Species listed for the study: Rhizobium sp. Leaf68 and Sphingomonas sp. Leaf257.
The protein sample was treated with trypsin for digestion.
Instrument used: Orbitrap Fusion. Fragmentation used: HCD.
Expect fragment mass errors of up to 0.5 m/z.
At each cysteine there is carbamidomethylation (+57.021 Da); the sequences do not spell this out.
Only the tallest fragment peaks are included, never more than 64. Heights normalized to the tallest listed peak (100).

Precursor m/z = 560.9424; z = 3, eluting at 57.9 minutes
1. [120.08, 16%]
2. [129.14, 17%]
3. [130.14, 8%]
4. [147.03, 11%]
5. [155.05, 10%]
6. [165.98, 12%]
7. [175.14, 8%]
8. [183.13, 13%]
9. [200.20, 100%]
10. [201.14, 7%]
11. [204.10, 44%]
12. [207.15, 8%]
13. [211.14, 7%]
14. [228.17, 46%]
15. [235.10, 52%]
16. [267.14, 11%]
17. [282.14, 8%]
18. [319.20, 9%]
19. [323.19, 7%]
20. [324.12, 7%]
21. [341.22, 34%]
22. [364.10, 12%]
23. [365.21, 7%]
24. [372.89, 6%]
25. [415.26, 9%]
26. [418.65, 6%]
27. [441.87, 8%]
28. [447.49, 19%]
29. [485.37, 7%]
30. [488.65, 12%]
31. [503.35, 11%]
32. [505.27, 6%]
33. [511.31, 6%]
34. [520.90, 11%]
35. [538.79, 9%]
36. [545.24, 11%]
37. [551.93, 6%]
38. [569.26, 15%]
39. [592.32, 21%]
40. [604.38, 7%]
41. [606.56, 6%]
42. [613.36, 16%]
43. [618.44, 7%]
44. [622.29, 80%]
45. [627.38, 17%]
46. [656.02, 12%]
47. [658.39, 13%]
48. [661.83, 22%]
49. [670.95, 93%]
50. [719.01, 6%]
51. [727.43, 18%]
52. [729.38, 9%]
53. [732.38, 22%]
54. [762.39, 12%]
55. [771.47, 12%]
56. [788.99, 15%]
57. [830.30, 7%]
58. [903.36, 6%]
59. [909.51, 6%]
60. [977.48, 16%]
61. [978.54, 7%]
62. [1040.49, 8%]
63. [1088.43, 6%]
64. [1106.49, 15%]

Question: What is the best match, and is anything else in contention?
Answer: NLLPHEFTHSWDGK, very high, 99%

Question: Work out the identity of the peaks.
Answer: 120.08 -> imm(F), 129.14 -> y1-H2O, 147.03 -> y1, 200.20 -> a2, 204.10 -> y2, 211.14 -> b2-NH3, 228.17 -> b2, 319.20 -> y3, 323.19 -> b3-H2O, 341.22 -> b3, 505.27 -> y4, 592.32 -> y5, 613.36 -> y10-H2O^2+, 622.29 -> y10^2+, 661.83 -> y11-H2O^2+, 670.95 -> y11^2+, 727.43 -> y12^2+, 729.38 -> y6, 830.30 -> y7, 977.48 -> y8, 978.54 -> y8 iso1, 1106.49 -> y9